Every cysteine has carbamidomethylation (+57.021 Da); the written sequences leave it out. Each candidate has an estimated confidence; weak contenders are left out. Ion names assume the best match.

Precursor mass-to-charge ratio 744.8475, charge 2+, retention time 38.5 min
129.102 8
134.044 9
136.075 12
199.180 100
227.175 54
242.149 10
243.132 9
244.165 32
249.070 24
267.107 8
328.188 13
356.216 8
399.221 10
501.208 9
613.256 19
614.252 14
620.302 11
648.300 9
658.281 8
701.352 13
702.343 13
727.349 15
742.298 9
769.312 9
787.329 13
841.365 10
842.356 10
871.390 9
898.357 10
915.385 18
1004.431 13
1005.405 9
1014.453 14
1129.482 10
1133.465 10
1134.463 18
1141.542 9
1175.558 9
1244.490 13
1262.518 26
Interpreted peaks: 199.180 = a2, 227.175 = b2, 1262.518 = y10, 249.070 = y2, 613.256 = y5, 1004.431 = y8, 1244.490 = y10-H2O, 136.075 = Y immonium, 1133.465 = y9, 841.365 = y7, 134.044 = y1, 1141.542 = b9, 243.132 = int(LQ[Deamidated]), 742.298 = y6, 267.107 = int(EH), 356.216 = b3
What it could be:
#1 ILQ[Deamidated]EYVEHQVDD: 99%
Chemical formula: C65H97N15O25; Mass error: +1.6 ppm; Matched intensity: 53%; Protein match: Asparagine synthetase [glutamine-hydrolyzing] (ASNS, P08243); Position in protein: 484-495; Precursor neutral mass: 1487.680 Da

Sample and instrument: Material from Homo sapiens was analysed. Precursors were fragmented using HCD.